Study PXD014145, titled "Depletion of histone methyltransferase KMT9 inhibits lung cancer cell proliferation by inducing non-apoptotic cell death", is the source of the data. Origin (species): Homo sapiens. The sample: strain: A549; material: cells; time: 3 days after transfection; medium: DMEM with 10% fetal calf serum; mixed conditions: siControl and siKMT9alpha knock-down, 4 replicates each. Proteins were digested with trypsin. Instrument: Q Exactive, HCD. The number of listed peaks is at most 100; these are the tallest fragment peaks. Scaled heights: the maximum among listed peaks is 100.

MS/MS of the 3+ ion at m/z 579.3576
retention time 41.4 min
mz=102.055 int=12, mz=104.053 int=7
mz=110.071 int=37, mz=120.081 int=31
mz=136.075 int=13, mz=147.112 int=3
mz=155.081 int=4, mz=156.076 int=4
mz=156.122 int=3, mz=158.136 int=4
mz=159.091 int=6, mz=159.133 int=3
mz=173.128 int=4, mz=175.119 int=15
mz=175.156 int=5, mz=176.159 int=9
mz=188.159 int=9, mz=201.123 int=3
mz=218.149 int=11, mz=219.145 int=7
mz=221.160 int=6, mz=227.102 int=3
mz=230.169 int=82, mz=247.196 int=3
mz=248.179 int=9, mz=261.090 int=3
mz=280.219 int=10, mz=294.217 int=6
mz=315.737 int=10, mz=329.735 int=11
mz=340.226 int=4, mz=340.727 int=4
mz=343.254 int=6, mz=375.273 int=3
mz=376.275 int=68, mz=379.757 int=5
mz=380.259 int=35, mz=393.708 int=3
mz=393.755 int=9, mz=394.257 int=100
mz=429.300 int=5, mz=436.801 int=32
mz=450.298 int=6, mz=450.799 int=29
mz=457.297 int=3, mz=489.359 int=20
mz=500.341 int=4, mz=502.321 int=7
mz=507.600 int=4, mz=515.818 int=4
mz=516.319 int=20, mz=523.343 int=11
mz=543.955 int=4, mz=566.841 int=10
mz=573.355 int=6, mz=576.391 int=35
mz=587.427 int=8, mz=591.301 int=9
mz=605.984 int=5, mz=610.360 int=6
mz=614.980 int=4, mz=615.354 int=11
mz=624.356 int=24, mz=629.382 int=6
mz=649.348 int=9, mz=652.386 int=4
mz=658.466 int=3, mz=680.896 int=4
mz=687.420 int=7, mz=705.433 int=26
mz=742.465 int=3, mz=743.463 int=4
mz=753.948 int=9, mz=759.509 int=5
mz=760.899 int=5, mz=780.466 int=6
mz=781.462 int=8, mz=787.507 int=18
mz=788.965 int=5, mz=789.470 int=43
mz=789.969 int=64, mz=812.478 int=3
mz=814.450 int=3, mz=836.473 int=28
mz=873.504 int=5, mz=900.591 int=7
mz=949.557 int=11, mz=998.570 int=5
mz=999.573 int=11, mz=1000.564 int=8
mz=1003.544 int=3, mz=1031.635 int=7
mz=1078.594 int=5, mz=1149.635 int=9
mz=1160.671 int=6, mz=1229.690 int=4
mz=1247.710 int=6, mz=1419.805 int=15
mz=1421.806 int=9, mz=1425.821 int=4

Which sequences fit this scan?
  [TMT6plex]-K[TMT6plex]AEIMESIK[TMT6plex] - confident

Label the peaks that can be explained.
376.275	y1
489.359	y2
576.391	y3
705.433	y4
836.473	y5
949.557	y6
1078.594	y7
1149.635	y8
587.427	b1
294.217	b1 2+
658.466	b2
329.735	b2 2+
787.507	b3
394.257	b3 2+
900.591	b4
450.799	b4 2+
1031.635	b5
516.319	b5 2+
1160.671	b6
1247.710	b7
624.356	b7 2+
680.896	b8 2+
687.420	y4-H2O
1229.690	b7-H2O
615.354	b7-H2O 2+
759.509	a3
573.355	precursor-H2O 3+
173.128	SI-CO internal
201.123	SI internal
261.090	ME internal
102.055	imm(E)
104.053	imm(M)
230.169	cleaved tag

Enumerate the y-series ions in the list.
y1, y2, y3, y4, y5, y6, y7 and y8.